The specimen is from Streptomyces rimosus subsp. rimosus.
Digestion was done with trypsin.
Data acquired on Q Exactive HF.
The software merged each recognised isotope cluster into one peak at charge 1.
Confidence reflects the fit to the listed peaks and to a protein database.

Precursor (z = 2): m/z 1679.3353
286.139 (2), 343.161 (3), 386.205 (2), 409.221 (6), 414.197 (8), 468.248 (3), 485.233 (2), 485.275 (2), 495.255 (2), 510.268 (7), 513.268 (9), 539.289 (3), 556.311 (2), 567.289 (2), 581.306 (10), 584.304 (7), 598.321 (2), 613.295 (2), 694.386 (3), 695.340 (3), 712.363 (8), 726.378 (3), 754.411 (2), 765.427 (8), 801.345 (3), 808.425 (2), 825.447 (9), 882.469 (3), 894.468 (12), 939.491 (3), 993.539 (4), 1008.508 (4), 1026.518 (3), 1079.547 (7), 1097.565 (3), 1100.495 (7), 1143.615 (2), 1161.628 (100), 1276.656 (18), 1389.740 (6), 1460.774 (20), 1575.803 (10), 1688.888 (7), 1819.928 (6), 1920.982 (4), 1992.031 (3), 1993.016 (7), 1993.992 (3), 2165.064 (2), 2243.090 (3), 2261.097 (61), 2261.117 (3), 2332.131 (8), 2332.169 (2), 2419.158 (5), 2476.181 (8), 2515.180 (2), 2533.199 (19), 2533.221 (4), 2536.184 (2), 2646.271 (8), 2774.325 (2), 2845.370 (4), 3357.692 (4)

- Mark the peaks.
  409.221	y3
510.268	y4
581.306	y5
694.386	y6
765.427	y7
894.468	y8
993.539	y9
1161.628	y11
1276.656	y12
1389.740	y13
1460.774	y14
1575.803	y15
1688.888	y16
1819.928	y17
1920.982	y18
2261.117	y22
2533.221	y26
343.161	b4
414.197	b5
513.268	b6
584.304	b7
712.363	b8
825.447	b9
882.469	b10
939.491	b11
1026.518	b12
1097.565	b13
1143.615	y11-18
2243.090	y22-18
495.255	b6-18
695.340	b8-17
808.425	b9-17
1008.508	b12-18
1079.547	b13-18
386.205	a5
485.275	a6
556.311	a7
286.139	int VDA
468.248	int PAVEA

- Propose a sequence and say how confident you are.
  AGVDAVAQLGGSAPGDATMLDALDPAVEALATSFR (very strong)

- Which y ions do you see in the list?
  y3, y4, y5, y6, y7, y8, y9, y11, y12, y13, y14, y15, y16, y17, y18, y22 and y26.

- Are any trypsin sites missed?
  No, none.

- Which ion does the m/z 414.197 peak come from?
  m/z 414.197 is labelled b5, which refers to the first 5 residues (AGVDA), charge 1+.